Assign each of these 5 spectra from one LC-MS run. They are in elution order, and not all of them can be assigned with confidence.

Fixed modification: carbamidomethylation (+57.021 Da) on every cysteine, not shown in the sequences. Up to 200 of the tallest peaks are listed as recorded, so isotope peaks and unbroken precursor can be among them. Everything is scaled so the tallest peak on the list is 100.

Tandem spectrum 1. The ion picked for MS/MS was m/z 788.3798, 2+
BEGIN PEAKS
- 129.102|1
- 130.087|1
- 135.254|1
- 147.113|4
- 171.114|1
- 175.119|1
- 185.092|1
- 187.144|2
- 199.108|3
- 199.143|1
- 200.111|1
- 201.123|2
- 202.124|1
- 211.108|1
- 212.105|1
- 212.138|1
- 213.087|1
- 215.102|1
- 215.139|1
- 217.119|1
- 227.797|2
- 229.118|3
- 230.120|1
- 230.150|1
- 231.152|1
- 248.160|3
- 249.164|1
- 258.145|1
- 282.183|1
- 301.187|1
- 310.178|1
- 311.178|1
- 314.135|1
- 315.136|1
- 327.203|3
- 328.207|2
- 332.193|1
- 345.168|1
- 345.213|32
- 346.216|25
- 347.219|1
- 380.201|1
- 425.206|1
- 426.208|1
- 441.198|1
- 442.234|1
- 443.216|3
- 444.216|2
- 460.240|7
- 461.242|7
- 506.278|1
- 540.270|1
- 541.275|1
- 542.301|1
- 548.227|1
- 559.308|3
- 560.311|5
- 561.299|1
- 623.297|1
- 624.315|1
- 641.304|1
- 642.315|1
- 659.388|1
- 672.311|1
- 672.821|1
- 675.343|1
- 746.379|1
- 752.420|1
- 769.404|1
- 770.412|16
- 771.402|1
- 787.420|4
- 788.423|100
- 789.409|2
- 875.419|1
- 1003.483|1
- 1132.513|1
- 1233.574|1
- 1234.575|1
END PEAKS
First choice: TLQTEQEANTQGQK (prob. 90%)
Fragment assignments:
  147.113 y1
  332.193 y3
  561.299 y5
  675.343 y6
  746.379 y7
  875.419 y8
  1003.483 y9
  1132.513 y10
  1233.574 y11
  215.139 b2
  129.102 y1-H2O
  130.087 y1-NH3
  258.145 y2-NH3
  672.311 y12-H2O²⁺
  187.144 a2
  1234.575 y11 13C

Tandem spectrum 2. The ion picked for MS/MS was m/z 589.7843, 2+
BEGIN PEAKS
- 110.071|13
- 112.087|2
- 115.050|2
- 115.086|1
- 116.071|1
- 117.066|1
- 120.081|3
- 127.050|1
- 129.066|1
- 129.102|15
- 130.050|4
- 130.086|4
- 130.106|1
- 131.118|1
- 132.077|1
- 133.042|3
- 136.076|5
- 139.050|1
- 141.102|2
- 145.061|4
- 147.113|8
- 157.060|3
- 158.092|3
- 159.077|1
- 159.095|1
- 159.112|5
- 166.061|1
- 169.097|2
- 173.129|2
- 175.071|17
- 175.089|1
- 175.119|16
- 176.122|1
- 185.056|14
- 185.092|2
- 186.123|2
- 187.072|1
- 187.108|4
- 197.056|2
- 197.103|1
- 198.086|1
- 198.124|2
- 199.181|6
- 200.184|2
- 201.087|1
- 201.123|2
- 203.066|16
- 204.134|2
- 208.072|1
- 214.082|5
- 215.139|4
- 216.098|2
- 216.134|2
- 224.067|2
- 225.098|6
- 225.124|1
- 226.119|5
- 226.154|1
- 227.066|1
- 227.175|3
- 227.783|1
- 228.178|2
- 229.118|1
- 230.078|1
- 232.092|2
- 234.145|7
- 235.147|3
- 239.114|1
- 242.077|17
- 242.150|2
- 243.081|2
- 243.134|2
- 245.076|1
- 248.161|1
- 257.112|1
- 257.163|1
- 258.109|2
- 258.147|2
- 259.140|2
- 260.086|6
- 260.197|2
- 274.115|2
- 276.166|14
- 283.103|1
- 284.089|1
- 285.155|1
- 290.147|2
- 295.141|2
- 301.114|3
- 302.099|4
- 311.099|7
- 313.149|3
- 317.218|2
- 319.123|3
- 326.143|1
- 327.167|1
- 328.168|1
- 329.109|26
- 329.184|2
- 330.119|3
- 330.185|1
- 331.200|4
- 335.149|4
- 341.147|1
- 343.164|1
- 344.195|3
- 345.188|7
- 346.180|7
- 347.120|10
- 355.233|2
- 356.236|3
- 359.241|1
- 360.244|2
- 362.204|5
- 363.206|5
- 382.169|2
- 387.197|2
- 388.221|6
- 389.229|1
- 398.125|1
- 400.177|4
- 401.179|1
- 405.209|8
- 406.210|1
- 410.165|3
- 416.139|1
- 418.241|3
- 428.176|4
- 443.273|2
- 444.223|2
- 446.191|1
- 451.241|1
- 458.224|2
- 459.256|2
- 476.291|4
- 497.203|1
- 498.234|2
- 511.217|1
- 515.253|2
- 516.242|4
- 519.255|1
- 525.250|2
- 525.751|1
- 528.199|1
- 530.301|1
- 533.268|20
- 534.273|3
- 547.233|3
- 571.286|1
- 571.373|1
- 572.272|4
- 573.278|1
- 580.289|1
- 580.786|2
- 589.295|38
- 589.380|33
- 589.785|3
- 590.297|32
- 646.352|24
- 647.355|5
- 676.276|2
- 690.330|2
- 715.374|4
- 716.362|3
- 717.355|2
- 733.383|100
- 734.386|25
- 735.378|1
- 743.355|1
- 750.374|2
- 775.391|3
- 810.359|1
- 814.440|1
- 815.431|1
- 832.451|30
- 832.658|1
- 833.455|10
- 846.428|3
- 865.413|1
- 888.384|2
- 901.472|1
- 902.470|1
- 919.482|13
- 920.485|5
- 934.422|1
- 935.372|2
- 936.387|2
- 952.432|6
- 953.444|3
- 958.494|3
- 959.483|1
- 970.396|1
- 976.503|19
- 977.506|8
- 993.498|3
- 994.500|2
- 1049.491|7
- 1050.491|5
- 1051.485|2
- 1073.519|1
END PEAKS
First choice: DSGSVSLQETR (prob. 99%)
Fragment assignments:
  175.119 y1
  276.166 y2
  405.209 y3
  533.268 y4
  646.352 y5
  733.383 y6
  832.451 y7
  919.482 y8
  976.503 y9
  203.066 b2
  260.086 b3
  347.120 b4
  446.191 b5
  158.092 y1-NH3
  259.140 y2-NH3
  387.197 y3-H2O
  515.253 y4-H2O
  516.242 y4-NH3
  715.374 y6-H2O
  716.362 y6-NH3
  814.440 y7-H2O
  815.431 y7-NH3
  901.472 y8-H2O
  451.241 y8-H2O²⁺
  958.494 y9-H2O
  959.483 y9-NH3
  185.056 b2-H2O
  242.077 b3-H2O
  329.109 b4-H2O
  428.176 b5-H2O
  175.071 a2
  232.092 a3
  319.123 a4
  589.785 p²⁺
  117.066 SG-CO internal
  127.050 SG-H2O internal
  145.061 SG internal
  159.112 SV-CO internal
  169.097 SV-H2O internal
  173.129 SL-CO internal
  187.108 SV internal
  201.123 SL internal
  242.150 LQ internal
  258.109 QE internal
  329.184 SLQ internal
  458.224 SLQE internal
  112.087 imm. R-NH3
  159.095 y1-NH3 13C
  176.122 y1 13C
  243.081 b3-H2O 13C
  406.210 y3 13C
  534.273 y4 13C
  647.355 y5 13C
  734.386 y6 13C
  833.455 y7 13C
  902.470 y8-H2O 13C
  920.485 y8 13C
  977.506 y9 13C

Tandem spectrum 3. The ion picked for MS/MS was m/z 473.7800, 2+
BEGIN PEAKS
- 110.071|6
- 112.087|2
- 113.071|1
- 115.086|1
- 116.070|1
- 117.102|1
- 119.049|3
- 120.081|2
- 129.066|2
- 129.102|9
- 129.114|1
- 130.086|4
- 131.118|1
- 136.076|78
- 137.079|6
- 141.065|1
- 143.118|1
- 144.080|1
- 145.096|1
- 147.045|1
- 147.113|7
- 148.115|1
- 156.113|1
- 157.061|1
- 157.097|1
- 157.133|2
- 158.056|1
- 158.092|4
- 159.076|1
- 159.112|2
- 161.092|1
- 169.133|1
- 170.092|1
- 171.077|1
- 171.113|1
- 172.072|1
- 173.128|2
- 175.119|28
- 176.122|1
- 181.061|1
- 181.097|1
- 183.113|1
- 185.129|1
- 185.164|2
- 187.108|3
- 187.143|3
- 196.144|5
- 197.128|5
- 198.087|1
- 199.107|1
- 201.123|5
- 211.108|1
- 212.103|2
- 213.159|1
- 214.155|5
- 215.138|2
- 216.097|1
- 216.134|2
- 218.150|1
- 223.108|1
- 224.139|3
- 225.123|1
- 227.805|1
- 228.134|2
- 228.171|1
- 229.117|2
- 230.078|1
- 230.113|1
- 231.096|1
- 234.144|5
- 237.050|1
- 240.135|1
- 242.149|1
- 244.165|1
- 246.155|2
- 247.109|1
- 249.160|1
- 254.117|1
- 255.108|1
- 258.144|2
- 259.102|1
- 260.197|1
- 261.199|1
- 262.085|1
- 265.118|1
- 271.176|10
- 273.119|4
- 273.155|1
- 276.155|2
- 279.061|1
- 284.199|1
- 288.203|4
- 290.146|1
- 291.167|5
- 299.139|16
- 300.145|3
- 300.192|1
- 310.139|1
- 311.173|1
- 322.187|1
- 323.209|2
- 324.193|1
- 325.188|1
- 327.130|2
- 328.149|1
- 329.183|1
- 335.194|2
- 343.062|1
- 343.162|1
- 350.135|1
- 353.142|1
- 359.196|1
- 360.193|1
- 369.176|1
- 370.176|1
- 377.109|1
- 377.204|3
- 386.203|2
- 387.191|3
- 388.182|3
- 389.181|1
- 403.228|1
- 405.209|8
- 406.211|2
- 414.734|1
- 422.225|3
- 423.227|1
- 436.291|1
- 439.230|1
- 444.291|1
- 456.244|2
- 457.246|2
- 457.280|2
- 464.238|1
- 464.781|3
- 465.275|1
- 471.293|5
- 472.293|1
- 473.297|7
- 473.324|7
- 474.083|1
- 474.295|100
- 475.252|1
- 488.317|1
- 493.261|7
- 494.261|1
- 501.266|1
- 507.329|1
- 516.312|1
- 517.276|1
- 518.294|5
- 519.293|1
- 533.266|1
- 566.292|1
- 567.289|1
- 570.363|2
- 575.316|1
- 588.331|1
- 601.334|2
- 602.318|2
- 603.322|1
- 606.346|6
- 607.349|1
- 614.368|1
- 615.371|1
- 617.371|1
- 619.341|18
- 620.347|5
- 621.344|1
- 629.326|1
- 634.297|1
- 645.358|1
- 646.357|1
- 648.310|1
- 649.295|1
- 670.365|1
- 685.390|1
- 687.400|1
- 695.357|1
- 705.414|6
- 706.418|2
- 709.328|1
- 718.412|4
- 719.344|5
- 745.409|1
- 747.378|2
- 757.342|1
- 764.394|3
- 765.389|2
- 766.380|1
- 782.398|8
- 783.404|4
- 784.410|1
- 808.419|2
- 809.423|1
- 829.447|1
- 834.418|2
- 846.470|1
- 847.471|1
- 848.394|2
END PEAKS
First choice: QIVIASTSK (prob. 90%)
Fragment assignments:
  147.113 y1
  234.144 y2
  335.194 y3
  422.225 y4
  493.261 y5
  606.346 y6
  705.414 y7
  242.149 b2
  129.102 y1-H2O
  130.086 y1-NH3
  216.134 y2-H2O
  588.331 y6-H2O
  687.400 y7-H2O
  224.139 b2-H2O
  225.123 b2-NH3
  323.209 b3-H2O
  324.193 b3-NH3
  436.291 b4-H2O
  507.329 b5-H2O
  214.155 a2
  464.781 p-H2O²⁺
  148.115 y1 13C
  423.227 y4 13C
  494.261 y5 13C
  607.349 y6 13C
  706.418 y7 13C

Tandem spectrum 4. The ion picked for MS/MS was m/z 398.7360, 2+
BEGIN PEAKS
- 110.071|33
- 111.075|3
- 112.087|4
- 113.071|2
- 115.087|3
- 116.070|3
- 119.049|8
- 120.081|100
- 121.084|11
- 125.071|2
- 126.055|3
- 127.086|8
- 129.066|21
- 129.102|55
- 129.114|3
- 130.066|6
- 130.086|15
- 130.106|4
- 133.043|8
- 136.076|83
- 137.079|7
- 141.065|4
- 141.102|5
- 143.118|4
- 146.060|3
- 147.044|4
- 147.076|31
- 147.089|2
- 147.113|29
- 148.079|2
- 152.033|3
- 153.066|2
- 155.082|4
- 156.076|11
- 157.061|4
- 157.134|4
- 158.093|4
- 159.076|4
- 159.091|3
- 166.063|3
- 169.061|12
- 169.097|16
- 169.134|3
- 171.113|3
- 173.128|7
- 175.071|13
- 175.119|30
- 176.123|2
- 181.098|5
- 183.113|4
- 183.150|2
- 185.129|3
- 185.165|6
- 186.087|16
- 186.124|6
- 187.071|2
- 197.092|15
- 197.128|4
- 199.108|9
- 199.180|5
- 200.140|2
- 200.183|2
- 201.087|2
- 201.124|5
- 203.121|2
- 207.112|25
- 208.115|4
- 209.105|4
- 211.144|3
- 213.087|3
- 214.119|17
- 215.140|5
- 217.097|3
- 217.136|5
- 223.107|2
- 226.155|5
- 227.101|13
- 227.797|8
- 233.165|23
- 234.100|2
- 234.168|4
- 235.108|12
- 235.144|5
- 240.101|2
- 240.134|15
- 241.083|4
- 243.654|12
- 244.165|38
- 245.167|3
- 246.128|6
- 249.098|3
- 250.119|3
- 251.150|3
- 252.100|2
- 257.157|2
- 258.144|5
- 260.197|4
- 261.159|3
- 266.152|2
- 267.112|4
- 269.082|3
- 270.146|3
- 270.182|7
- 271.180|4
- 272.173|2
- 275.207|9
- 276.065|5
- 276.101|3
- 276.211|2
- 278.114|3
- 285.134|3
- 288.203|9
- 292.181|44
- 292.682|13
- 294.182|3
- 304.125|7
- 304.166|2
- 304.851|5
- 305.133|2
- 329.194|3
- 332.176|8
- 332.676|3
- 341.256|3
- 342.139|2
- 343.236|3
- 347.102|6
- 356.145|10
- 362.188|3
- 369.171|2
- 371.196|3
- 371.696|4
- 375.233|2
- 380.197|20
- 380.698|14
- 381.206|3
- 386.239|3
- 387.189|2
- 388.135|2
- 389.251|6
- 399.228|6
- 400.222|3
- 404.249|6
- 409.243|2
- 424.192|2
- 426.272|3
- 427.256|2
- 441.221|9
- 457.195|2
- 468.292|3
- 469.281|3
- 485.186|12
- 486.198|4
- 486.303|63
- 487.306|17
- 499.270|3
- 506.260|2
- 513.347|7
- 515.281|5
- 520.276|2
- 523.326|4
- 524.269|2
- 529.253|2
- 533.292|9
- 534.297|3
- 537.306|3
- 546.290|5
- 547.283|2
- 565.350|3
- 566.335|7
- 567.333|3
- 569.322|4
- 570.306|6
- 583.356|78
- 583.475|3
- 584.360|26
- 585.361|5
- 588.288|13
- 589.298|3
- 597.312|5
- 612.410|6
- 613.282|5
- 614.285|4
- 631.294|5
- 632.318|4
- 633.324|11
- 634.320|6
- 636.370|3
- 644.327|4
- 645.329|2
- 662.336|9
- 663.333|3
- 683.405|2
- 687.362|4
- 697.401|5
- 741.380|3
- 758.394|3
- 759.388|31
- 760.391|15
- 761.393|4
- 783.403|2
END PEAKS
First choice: VNPPTLR (prob. 99%)
Fragment assignments:
  175.119 y1
  288.203 y2
  389.251 y3
  486.303 y4
  243.654 y4²⁺
  583.356 y5
  292.181 y5²⁺
  697.401 y6
  214.119 b2
  158.093 y1-NH3
  468.292 y4-H2O
  469.281 y4-NH3
  235.144 y4-NH3²⁺
  565.350 y5-H2O
  566.335 y5-NH3
  197.092 b2-NH3
  186.124 a2
  409.243 PPTL internal
  112.087 imm. R-NH3
  129.114 imm. R
  176.123 y1 13C
  292.682 y5²⁺ 13C
  487.306 y4 13C
  567.333 y5-NH3 13C
  584.360 y5 13C
  585.361 y5 13C2
Apparently also in the isolation window: SSFLPEEEKK/3 at m/z 398.54, with y1 147.113, b2 175.071, y2 275.207, y3 404.249, y4 533.292, y5 662.336, y6 759.388

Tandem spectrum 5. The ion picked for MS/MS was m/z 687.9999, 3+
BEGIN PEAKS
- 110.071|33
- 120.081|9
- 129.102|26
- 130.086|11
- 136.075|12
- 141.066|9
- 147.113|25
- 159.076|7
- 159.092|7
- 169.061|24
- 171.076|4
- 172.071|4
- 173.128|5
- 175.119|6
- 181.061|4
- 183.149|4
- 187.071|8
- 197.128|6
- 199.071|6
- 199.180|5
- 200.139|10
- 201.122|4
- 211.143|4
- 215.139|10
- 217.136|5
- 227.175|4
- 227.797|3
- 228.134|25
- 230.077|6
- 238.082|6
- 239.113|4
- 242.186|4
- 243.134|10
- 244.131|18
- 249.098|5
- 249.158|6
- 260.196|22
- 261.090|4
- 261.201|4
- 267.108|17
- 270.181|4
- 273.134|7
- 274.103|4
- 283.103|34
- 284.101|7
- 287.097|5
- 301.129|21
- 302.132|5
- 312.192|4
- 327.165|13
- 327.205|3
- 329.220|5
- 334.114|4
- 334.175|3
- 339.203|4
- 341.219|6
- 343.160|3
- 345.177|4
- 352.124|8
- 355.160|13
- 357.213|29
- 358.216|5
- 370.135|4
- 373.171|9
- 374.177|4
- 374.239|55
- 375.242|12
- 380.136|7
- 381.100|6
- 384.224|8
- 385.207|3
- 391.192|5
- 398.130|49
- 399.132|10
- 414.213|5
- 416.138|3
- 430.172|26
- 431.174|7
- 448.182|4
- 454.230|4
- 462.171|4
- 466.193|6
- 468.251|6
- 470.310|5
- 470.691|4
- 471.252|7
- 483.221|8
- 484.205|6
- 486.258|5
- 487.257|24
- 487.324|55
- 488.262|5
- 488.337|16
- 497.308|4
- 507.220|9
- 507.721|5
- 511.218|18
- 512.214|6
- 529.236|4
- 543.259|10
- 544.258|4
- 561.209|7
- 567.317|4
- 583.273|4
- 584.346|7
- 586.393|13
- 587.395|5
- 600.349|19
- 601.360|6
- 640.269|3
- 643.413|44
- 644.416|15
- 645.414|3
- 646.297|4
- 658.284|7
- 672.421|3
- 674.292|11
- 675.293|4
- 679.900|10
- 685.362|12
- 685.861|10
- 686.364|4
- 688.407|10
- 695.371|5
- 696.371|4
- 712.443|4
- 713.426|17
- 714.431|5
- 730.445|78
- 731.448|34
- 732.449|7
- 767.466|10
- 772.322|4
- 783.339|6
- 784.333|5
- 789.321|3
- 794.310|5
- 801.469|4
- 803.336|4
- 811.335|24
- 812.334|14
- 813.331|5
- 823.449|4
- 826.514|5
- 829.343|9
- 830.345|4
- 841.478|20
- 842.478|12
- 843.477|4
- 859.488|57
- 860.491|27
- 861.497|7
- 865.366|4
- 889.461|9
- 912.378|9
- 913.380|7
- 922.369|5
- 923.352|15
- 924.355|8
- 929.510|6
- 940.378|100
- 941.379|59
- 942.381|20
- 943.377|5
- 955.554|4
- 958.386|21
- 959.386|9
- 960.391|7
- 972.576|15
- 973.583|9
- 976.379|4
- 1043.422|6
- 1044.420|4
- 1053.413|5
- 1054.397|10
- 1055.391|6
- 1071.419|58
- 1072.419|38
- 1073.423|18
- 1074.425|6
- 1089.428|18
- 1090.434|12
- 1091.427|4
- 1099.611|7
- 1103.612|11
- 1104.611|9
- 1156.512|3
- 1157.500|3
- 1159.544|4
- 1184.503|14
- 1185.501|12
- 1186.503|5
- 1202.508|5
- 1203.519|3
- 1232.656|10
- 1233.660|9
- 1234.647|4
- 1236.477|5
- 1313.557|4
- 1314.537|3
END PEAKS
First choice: ILECDDETMELILPSGAR (prob. 80%); alternatively something else (prob. 20%)
Fragment assignments:
  175.119 y1
  487.257 y5
  244.131 y5²⁺
  600.349 y6
  713.426 y7
  357.213 y7²⁺
  826.514 y8
  955.554 y9
  227.175 b2
  976.379 b8
  1236.477 b10
  958.386 b8-H2O
  1089.428 b9-H2O
  199.180 a2
  488.262 y5 13C
  714.431 y7 13C
  959.386 b8-H2O 13C
  960.391 b8-H2O 13C2
  1090.434 b9-H2O 13C
  1091.427 b9-H2O 13C2

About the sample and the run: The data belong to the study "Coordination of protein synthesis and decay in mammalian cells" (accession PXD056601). Sample organism: Mus musculus. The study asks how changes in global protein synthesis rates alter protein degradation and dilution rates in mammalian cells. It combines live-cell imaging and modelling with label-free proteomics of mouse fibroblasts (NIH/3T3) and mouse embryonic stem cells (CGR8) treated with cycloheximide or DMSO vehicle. Enzymatic digestion was performed using trypsin. Spectra were recorded on Orbitrap Exploris 480 using HCD fragmentation.